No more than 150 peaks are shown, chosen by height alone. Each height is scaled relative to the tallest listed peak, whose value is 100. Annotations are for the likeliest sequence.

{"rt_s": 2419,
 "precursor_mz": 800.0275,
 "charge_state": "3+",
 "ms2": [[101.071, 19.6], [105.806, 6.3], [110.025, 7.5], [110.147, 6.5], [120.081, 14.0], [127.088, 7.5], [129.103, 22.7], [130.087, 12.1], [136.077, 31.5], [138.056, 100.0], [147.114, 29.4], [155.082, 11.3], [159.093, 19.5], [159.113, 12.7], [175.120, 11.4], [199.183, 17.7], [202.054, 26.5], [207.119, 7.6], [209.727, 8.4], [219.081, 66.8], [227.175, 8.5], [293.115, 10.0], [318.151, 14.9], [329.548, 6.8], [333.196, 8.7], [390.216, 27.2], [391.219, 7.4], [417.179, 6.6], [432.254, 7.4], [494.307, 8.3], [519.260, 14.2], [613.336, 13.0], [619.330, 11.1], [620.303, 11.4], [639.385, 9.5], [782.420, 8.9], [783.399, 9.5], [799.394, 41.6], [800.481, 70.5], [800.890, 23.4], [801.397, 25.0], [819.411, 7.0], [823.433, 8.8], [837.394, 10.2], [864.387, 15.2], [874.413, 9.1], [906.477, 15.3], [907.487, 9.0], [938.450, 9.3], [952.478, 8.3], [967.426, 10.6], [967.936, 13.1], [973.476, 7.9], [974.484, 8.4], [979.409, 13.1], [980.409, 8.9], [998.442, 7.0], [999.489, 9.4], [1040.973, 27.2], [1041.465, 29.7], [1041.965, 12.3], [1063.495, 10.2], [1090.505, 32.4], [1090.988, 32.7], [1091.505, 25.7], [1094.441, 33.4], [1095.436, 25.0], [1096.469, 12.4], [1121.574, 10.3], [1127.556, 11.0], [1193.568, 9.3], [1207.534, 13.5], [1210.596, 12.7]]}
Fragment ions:
219.081 → b2
1094.441 → y9
1090.505 → y18^2+
147.114 → y1
390.216 → y3
1040.973 → y17^2+
1095.436 → y9 M+1
129.103 → y1-H2O
101.071 → immonium Q
159.093 → immonium W
864.387 → y7
318.151 → b3
519.260 → y4
120.081 → immonium F
1207.534 → y10
979.409 → y8
967.936 → y16^2+ M+1
130.087 → y1-NH3
620.303 → y5
155.082 → b2-CH4SO
1127.556 → b10-CH4SO
967.426 → y16^2+
837.394 → b7
1063.495 → b9
980.409 → y8 M+1
333.196 → y2
391.219 → y3 M+1
Peptide matches:
#1 AM[Oxidation]VFTRDPEQIDDDETEGWK: secure
Chemical formula: C102H152N26O39S
Calculated monoisotopic mass: 2397.0431 Da
Mass error: +7.3 ppm
Bonds covered: 14 of 19
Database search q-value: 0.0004
Protein match: Mitochondrial import inner membrane translocase subunit TIM44 (TIM44, Q01852)
Residues: 399-418
Protein's organism: Saccharomyces cerevisiae
Precursor neutral mass: 2397.061 Da
Peptide ends: one end was not made by the enzyme

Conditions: The sample derives from Saccharomyces cerevisiae. Sample conditions: material: mitochondria; genotype: wild type; method: Orbitrap Exploris 480, DDA positive mode. Peptides were generated by digestion with trypsin. Acquired with HCD fragmentation.